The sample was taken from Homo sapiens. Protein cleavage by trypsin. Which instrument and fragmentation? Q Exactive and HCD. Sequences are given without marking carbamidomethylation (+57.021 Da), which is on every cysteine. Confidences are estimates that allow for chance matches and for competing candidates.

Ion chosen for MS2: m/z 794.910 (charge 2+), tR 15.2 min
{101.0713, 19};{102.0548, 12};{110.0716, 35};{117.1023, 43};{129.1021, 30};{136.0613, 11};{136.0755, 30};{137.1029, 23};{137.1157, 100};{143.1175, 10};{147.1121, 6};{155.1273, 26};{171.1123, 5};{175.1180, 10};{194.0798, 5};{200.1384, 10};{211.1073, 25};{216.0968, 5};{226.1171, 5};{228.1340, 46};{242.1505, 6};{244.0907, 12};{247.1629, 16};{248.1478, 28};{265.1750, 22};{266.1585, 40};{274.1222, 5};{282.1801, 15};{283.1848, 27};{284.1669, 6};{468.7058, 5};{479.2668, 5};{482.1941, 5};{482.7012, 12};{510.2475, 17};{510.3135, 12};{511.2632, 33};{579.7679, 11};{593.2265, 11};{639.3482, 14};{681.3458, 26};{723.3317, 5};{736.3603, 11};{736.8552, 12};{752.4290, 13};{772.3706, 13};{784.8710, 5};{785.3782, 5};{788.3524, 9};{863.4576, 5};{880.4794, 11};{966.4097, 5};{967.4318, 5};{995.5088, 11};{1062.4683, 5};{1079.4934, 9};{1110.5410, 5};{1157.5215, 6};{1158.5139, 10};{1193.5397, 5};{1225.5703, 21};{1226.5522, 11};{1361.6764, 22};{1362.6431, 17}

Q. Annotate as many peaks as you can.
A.
- 101.0713: imm Q
- 102.0548: imm E
- 137.1157: y1-H2O
- 155.1273: y1
- 200.1384: a2
- 211.1073: b2-NH3
- 228.1340: b2
- 265.1750: y2-H2O
- 266.1585: y2-NH3
- 283.1848: y2
- 479.2668: b4
- 482.1941: internal K(+8.01)DDD
- 510.3135: y4
- 639.3482: y5
- 681.3458: y11++
- 736.3603: y12-H2O++
- 736.8552: y12-NH3++
- 752.4290: y6
- 863.4576: y7-NH3
- 880.4794: y7
- 995.5088: y8
- 1062.4683: b9-NH3
- 1079.4934: b9
- 1110.5410: y9
- 1193.5397: b10
- 1225.5703: y10
- 1361.6764: y11

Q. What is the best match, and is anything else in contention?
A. VQK(+8.01)DDDQLENIQK(+8.01)
Certainty: 0.99
Other possibilities: none close

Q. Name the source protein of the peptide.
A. Zinc finger protein 37 homolog (ZFP37, Q9Y6Q3), residues 118 to 130.